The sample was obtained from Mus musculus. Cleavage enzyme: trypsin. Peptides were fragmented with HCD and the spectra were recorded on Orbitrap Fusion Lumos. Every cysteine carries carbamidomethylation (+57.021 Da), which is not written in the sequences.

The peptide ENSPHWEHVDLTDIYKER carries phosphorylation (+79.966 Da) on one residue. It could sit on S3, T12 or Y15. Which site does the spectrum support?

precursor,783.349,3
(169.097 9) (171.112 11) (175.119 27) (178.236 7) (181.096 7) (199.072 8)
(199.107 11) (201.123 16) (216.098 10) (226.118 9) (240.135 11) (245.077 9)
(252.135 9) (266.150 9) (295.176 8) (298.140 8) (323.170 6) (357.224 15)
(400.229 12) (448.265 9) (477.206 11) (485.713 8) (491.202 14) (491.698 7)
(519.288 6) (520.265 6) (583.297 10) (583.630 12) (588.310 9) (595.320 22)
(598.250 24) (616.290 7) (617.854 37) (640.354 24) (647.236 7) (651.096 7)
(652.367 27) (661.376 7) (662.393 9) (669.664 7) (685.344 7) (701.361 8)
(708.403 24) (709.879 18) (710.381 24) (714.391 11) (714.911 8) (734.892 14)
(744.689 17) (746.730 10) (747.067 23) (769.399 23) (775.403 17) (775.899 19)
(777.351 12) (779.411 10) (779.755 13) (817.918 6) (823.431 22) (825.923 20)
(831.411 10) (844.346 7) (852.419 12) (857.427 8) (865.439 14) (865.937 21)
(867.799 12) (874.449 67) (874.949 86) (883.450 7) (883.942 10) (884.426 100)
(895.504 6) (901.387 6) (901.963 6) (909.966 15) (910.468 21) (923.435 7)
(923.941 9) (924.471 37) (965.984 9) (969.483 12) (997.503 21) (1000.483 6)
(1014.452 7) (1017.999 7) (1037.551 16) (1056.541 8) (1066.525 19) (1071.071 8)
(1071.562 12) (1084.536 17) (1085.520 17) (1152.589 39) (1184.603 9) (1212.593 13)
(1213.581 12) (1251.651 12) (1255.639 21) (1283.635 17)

The peptide is ENS(+79.97)PHWEHVDLTDIYKER, with the modification on S3. y7+ at 924.471, y8+ at 1037.551 and y9+ at 1152.589 will fit S3 but will not fit T12. y5+ at 708.403, y7+ at 924.471 and y9+ at 1152.589: consistent with S3, not with Y15.

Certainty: very strong
Assignments: 175.119 (y1+); 216.098 (a2+); 519.288 (y8++); 595.320 (y4+); 647.236 (b10-H2O++); 708.403 (y5+); 777.351 (p-H2O+++); 823.431 (y6+); 852.419 (y13++); 924.471 (y7+); 969.483 (y15++); 1037.551 (y8+); 1152.589 (y9+); 1251.651 (y10+)